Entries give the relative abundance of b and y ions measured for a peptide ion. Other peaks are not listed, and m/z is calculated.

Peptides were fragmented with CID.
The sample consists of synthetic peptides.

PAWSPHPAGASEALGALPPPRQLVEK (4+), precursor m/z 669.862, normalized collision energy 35
276.16 1 y2, 338.66 7 b6²⁺,
355.18 4 b3, 375.22 1 y3,
387.19 2 b7²⁺, 422.71 7 b8²⁺,
442.21 5 b4, 451.22 3 b9²⁺,
473.29 2 y13³⁺, 483.79 3 y8²⁺,
486.74 4 b10²⁺, 488.31 2 y4,
496.97 1 y14³⁺, 530.25 4 b11²⁺,
532.32 33 y9²⁺, 539.26 6 b5,
539.98 2 y15³⁺, 568.99 2 y16³⁺,
588.86 14 y10²⁺, 594.78 11 b12²⁺,
611.68 16 y18³⁺, 616.37 6 y5,
624.38 10 y11²⁺, 630.29 28 b13²⁺,
635.36 5 y19³⁺, 652.89 66 y12²⁺,
676.32 7 b6, 686.84 6 b14²⁺,
687.69 3 b21³⁺, 709.43 20 y13²⁺,
713.40 14 y21³⁺, 715.35 13 b15²⁺,
730.38 2 b22³⁺, 744.95 10 y14²⁺,
745.75 29 y22³⁺, 750.87 19 b16²⁺,
768.07 2 b23³⁺, 773.37 1 b7,
774.76 11 y23³⁺, 801.10 2 b24³⁺,
807.41 7 b17²⁺, 809.47 8 y15²⁺,
836.78 100 y24³⁺, 844.41 2 b8,
852.99 14 y16²⁺, 855.93 2 b18²⁺,
860.46 36 y25³⁺, 869.52 4 y7,
888.50 4 y17²⁺, 901.43 1 b9,
904.46 5 b19²⁺, 917.02 42 y18²⁺,
952.99 11 b20²⁺, 966.57 6 y8,
972.47 2 b10, 1001.06 35 y20²⁺,
1031.04 2 b21²⁺, 1063.63 28 y9,
1069.59 1 y21²⁺, 1118.12 1 y22²⁺,
1176.71 2 y10, 1259.58 3 b13

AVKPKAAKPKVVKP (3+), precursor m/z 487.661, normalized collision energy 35
171.11 5 b2, 244.17 7 y2,
299.21 2 b3, 398.28 16 y7²⁺,
433.79 5 y8²⁺, 442.30 2 y4,
446.29 16 b9²⁺, 469.31 9 y9²⁺,
524.36 9 b5, 533.36 7 y10²⁺,
559.87 2 b11²⁺, 570.40 19 y5,
581.89 100 y11²⁺, 595.39 5 b6,
609.41 30 b12²⁺, 645.93 79 y12²⁺,
666.43 40 b7, 667.45 40 y6,
695.47 2 y13²⁺, 795.55 4 y7,
937.62 4 y9

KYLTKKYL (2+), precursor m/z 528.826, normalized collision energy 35
253.65 4 b4²⁺, 276.18 2 y4²⁺,
292.17 13 b2, 295.17 36 y2,
381.75 21 b6²⁺, 383.25 6 y6²⁺,
405.25 9 b3, 423.26 26 y3,
463.28 100 b7²⁺, 464.78 70 y7²⁺,
506.30 30 b4, 551.36 13 y4,
634.39 57 b5, 652.40 32 y5,
762.49 42 b6, 765.49 58 y6,
928.55 77 y7

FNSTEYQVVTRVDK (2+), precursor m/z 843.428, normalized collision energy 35
262.12 17 b2, 349.15 4 b3,
361.21 8 y3, 472.78 14 y8²⁺,
517.31 29 y4, 554.31 8 y9²⁺,
579.24 6 b5, 618.36 72 y5,
663.33 10 b11²⁺, 669.36 24 y11²⁺,
712.86 60 b12²⁺, 717.43 100 y6,
742.30 8 b6, 770.38 43 b13²⁺,
816.49 78 y7, 870.36 6 b7,
944.55 58 y8, 969.43 19 b8,
1068.50 10 b9, 1107.62 89 y9,
1169.55 8 b10, 1236.66 30 y10,
1325.65 20 b11, 1337.71 16 y11,
1424.72 52 b12, 1539.74 46 b13

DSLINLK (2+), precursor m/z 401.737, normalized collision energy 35
147.11 2 y1, 203.07 26 b2,
260.20 5 y2, 300.71 7 y5²⁺,
316.15 14 b3, 344.22 3 y6²⁺,
374.24 35 y3, 429.23 9 b4,
487.32 100 y4, 543.28 2 b5,
600.41 69 y5, 656.36 2 b6

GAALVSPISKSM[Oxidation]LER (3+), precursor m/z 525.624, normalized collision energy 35
200.10 11 b3, 304.16 1 y2,
313.19 20 b4, 390.21 2 y6²⁺,
412.26 31 b5, 417.25 6 y3,
433.72 1 y7²⁺, 490.27 1 y8²⁺,
499.29 9 b6, 506.30 2 b11²⁺,
538.79 18 y9²⁺, 564.28 2 y4,
579.81 2 b12²⁺, 582.31 77 y10²⁺,
631.84 100 y11²⁺, 636.36 2 b13²⁺,
651.31 2 y5, 688.38 47 y12²⁺,
700.88 5 b14²⁺, 723.90 38 y13²⁺

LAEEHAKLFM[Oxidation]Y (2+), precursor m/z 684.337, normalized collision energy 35
314.17 14 b3, 326.16 3 b6²⁺,
329.12 28 y2, 359.19 6 y5²⁺,
390.21 8 b7²⁺, 443.21 17 b4,
446.75 3 b8²⁺, 463.23 17 y7²⁺,
476.18 19 y3, 520.28 17 b9²⁺,
527.75 19 y8²⁺, 580.27 44 b5,
589.27 11 y4, 592.28 28 y9²⁺,
593.80 100 b10²⁺, 627.79 31 y10²⁺,
651.31 50 b6, 717.36 36 y5,
779.40 22 b7, 788.40 42 y6,
892.49 31 b8, 925.46 42 y7,
1039.56 53 b9, 1054.50 14 y8,
1183.55 8 y9, 1186.59 8 b10

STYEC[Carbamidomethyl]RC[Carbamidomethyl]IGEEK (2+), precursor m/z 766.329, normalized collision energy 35
276.16 27 y2, 352.15 2 b3,
399.17 7 b6²⁺, 405.20 7 y3,
462.22 44 y4, 479.18 4 b7²⁺,
481.19 4 b4, 526.24 40 y8²⁺,
535.72 2 b8²⁺, 564.23 1 b9²⁺,
575.30 11 y5, 590.76 9 y9²⁺,
628.76 4 b10²⁺, 641.22 2 b5,
672.29 34 y10²⁺, 693.28 4 b11²⁺,
722.81 15 y11²⁺, 735.33 22 y6,
797.32 14 b6, 891.44 10 y7,
957.36 16 b7, 1051.47 31 y8,
1070.44 75 b8, 1127.46 22 b9,
1180.51 14 y9, 1256.50 100 b10,
1343.57 5 y10, 1385.55 53 b11

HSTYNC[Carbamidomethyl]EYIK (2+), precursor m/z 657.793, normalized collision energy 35
225.10 23 b2, 260.20 8 y2,
326.15 2 b3, 423.26 18 y3,
446.67 1 b7²⁺, 489.21 3 b4,
495.22 1 y7²⁺, 528.20 5 b8²⁺,
552.30 5 y4, 584.74 4 b9²⁺,
589.26 3 y9²⁺, 603.25 10 b5,
712.33 9 y5, 763.28 6 b6,
826.38 16 y6, 892.33 28 b7,
989.44 34 y7, 1055.39 34 b8,
1090.49 100 y8, 1168.47 33 b9,
1177.52 72 y9

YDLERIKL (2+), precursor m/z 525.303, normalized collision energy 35
260.20 7 y2, 279.10 22 b2,
329.72 4 y5²⁺, 373.28 3 y3,
386.26 53 y6²⁺, 392.18 5 b3,
395.71 4 b6²⁺, 443.77 12 y7²⁺,
459.76 100 b7²⁺, 529.38 5 y4,
658.42 19 y5, 677.33 12 b5,
771.51 29 y6, 790.41 31 b6,
886.54 7 y7, 918.50 7 b7

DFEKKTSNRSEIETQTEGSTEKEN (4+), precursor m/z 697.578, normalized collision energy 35
263.10 2 b2, 310.65 2 y5²⁺,
354.16 2 y6²⁺, 382.67 7 y7²⁺,
390.20 12 y3, 392.15 2 b3,
447.20 7 y8²⁺, 479.24 7 b12³⁺,
497.72 17 y9²⁺, 519.24 38 y4,
520.24 10 b4, 522.26 5 b13³⁺,
553.78 2 b9²⁺, 555.94 7 b14³⁺,
561.75 7 y10²⁺, 597.30 5 b10²⁺,
598.63 55 b15³⁺, 612.27 10 y11²⁺,
613.29 2 y16³⁺, 620.29 43 y5,
632.31 90 b16³⁺, 648.34 7 b5,
651.30 5 y17³⁺, 661.82 10 b11²⁺,
680.31 90 y18³⁺, 707.32 21 y6,
718.36 17 b12²⁺, 723.34 64 b19³⁺,
764.34 86 y7, 782.88 26 b13²⁺,
800.04 38 b21³⁺, 833.41 24 b14²⁺,
836.41 7 b7, 841.37 5 y15²⁺,
842.74 33 b22³⁺, 891.43 5 y23³⁺,
893.38 17 y8, 897.44 100 b15²⁺,
947.96 38 b16²⁺, 976.45 10 y17²⁺,
994.43 12 y9, 1012.48 45 b17²⁺,
1040.99 19 b18²⁺, 1084.51 7 b19²⁺

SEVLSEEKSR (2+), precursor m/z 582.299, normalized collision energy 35
217.08 33 b2, 262.15 5 y2,
316.15 40 b3, 368.19 6 y6²⁺,
390.25 19 y3, 424.73 20 y7²⁺,
429.23 10 b4, 474.26 100 y8²⁺,
516.27 6 b5, 519.29 20 y4,
538.78 5 y9²⁺, 648.33 25 y5,
735.36 94 y6, 774.35 5 b7,
848.45 47 y7, 902.45 2 b8,
947.52 20 y8, 989.48 2 b9

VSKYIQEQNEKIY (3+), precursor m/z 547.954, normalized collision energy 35
182.08 9 y1, 187.11 1 b2,
295.17 2 y2, 315.20 2 b3,
360.21 3 b6²⁺, 397.71 3 y6²⁺,
423.26 3 y3, 424.73 3 b7²⁺,
462.23 4 y7²⁺, 478.27 4 b4,
488.76 9 b8²⁺, 526.26 7 y8²⁺,
591.35 7 b5, 610.30 4 b10²⁺,
664.33 5 y10²⁺, 666.35 10 y5,
674.35 20 b11²⁺, 719.41 8 b6,
728.38 17 y11²⁺, 730.89 100 b12²⁺,
771.89 25 y12²⁺, 794.40 3 y6,
848.45 2 b7, 923.45 3 y7

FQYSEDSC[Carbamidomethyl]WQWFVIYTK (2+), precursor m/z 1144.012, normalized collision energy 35
411.22 59 y3, 439.20 12 b3,
524.31 64 y4, 526.23 11 b4,
542.79 2 y8²⁺, 623.38 44 y5,
655.27 9 b5, 715.85 5 y10²⁺,
770.44 82 y6, 816.88 8 y12²⁺,
857.33 11 b7, 881.40 29 y13²⁺,
924.92 5 y14²⁺, 956.52 92 y7,
1006.45 88 y15²⁺, 1017.36 16 b8,
1070.48 9 y16²⁺, 1084.58 64 y8,
1203.44 15 b9, 1270.66 70 y9,
1331.50 32 b10, 1430.69 53 y10,
1517.72 100 y11, 1632.75 68 y12,
1664.65 23 b12, 1761.79 20 y13,
1763.72 65 b13, 1848.83 52 y14,
1876.80 75 b14